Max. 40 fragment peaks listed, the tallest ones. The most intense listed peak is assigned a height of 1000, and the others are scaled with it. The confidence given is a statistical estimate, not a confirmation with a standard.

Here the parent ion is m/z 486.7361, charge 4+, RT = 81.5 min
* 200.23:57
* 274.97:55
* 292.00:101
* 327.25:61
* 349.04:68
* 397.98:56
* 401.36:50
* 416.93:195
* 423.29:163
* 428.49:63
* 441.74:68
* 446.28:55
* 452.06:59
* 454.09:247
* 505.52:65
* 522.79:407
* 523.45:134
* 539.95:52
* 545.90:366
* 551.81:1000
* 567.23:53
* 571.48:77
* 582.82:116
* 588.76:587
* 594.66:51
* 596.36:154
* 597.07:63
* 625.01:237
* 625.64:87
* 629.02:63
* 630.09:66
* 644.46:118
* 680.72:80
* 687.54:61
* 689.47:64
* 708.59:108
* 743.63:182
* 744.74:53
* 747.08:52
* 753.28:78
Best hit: YQC[Carbamidomethyl]DEGFAQHHVAIIR
How sure: 99%
PTMs: carbamidomethylation on C3
Molecular formula: C85H126N26O25S
Calculated mass: 1942.9108 Da
Cleavages seen: 10 of 15
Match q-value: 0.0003
Species: Bos taurus
Order not fixed by the main ion series: Y1-Q2, A8-Q9, V12-A13, I14-R16
Ions assigned: 292.00 b2 | 401.36 y3 | 416.93 y11^3 | 423.29 y7^2 | 522.79 y9^2 | 551.81 y14^3 | 567.23 b4 | 571.48 y5 | 596.36 y10^2 | 625.01 y11^2 | 687.54 b11^2 | 689.47 y12^2 | 708.59 y6 | 747.08 y13^2 | 753.28 b6

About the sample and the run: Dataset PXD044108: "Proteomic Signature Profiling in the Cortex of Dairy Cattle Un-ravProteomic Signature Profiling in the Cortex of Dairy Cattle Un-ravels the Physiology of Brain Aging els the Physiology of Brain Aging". The biological material was derived from Bos taurus. Sample details: material: brain cortex; health: healthy; treatment: aged (16-24 years). Proteins were cut into peptides with trypsin. MS2 spectra: CID, acquired on LTQ Orbitrap. Expect fragment mass errors of up to 0.5 m/z.